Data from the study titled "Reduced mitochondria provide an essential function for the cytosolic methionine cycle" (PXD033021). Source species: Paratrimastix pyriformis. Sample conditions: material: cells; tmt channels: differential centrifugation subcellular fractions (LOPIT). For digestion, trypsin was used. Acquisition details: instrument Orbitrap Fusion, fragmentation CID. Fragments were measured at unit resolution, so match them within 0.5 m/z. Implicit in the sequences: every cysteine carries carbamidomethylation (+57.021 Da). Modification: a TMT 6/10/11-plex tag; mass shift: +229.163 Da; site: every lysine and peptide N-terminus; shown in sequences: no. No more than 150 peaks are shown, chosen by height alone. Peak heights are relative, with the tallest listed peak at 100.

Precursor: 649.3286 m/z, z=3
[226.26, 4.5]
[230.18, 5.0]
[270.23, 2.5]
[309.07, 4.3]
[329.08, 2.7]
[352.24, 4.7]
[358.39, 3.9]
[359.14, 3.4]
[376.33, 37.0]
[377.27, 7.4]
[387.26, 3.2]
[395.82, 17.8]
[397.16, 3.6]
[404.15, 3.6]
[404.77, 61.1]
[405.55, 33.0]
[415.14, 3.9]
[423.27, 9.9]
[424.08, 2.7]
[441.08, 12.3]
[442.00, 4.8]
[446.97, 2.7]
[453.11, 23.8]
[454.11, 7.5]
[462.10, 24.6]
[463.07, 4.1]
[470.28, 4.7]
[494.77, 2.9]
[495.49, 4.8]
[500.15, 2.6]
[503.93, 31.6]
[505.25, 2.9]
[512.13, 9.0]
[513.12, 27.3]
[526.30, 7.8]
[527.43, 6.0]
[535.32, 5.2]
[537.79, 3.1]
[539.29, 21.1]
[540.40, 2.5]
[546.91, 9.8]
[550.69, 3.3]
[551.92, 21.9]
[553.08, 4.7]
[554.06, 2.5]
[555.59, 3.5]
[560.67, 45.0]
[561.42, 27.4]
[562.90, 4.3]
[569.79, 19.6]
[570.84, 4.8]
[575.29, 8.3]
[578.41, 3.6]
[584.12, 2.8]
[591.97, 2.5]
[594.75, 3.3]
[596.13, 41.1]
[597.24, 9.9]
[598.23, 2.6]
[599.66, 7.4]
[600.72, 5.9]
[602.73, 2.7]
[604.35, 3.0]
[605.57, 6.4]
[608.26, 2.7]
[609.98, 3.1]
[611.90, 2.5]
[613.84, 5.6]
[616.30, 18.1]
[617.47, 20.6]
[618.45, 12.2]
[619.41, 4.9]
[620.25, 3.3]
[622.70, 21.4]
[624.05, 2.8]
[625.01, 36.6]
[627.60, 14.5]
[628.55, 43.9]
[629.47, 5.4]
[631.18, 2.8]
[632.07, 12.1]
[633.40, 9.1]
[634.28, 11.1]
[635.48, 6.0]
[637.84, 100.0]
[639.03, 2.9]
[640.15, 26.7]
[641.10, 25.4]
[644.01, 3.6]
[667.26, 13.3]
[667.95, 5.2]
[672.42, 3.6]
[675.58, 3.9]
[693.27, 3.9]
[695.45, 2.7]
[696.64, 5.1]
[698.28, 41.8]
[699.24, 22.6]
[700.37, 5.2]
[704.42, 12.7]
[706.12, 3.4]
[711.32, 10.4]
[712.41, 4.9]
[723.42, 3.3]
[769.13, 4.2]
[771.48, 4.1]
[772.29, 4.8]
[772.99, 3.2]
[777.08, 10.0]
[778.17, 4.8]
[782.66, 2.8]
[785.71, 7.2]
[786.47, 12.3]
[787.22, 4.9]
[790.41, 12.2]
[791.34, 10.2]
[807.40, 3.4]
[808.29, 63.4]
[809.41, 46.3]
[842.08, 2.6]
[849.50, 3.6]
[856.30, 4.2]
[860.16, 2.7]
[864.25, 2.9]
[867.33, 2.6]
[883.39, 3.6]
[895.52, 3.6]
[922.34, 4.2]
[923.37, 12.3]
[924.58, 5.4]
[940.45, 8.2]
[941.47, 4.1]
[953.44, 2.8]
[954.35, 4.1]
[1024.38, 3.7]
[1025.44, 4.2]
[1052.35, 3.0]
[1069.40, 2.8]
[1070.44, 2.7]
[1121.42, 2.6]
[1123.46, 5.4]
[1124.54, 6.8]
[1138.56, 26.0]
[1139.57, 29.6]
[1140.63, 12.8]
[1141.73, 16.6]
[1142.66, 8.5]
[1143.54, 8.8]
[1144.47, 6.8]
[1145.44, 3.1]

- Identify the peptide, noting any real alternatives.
  YM[+15.9949]GTPQTNPDGYK - 99%

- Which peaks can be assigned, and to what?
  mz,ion
376.33,y1
539.29,y2
596.13,y3
711.32,y4
808.29,y5
404.77,y5(2+)
625.01,y9(2+)
698.28,b4
923.37,b6
1024.38,b7
513.12,b7(2+)
1138.56,b8
569.79,b8(2+)
790.41,y5-H2O
503.93,b7-H2O(2+)
560.67,b8-H2O(2+)
462.10,b6(2+) or y6(2+)
512.13,y7(2+) or a2
377.27,y1 M+1
699.24,b4 M+1
712.41,y4 M+1

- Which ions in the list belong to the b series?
  b4, b6, b7 and b8.

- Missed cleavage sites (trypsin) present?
  The peptide contains none.

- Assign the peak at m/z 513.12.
  The ion b7(2+) gives the peak at m/z 513.12; it corresponds to the first 7 residues (YMGTPQT), charge 2+.

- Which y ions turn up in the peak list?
  y1, y2, y3, y4, y5 and y9.